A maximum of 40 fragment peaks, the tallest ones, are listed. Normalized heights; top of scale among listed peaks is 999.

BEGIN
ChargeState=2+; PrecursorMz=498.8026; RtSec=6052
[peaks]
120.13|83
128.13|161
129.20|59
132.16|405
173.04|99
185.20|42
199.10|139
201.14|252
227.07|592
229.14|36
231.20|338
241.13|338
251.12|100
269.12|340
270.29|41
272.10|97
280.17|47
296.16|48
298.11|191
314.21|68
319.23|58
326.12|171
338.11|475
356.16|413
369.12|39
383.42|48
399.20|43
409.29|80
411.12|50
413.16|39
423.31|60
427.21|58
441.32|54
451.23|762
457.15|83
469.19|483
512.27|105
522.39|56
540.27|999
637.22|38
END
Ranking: {"[+42.0106]-IISLAPEVL": 0.85}
PTMs: acetylation on the N-terminus | Monoisotopic mass: 995.5903 Da | Share of listed intensity explained: 68% | Bonds covered: 7 of 8 | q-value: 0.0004 | Neutral mass: 995.591 Da | Residues whose order the peaks leave open: I1-I2
Peak identities: a1 at 128.13, y1 at 132.16, y2 at 231.20, a2 at 241.13, b2-H2O at 251.12, b2 at 269.12, b3-H2O at 338.11, b3 at 356.16, a4 at 441.32, b4-H2O at 451.23, y4 at 457.15, b4 at 469.19, a5 at 512.27, b5-H2O at 522.39, b5 at 540.27, b6 at 637.22

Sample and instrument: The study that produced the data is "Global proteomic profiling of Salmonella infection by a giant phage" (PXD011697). The sample under study is from Salmonella phage SPN3US. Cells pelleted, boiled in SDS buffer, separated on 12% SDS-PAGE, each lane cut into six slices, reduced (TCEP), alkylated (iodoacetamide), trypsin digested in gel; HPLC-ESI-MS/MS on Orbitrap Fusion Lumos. The sample: material: cells; medium: M9CA medium with glucose. Proteins were proteolysed with trypsin. The spectra were recorded on Orbitrap Fusion Lumos. Low-resolution MS/MS; allow 0.5 m/z on fragment masses.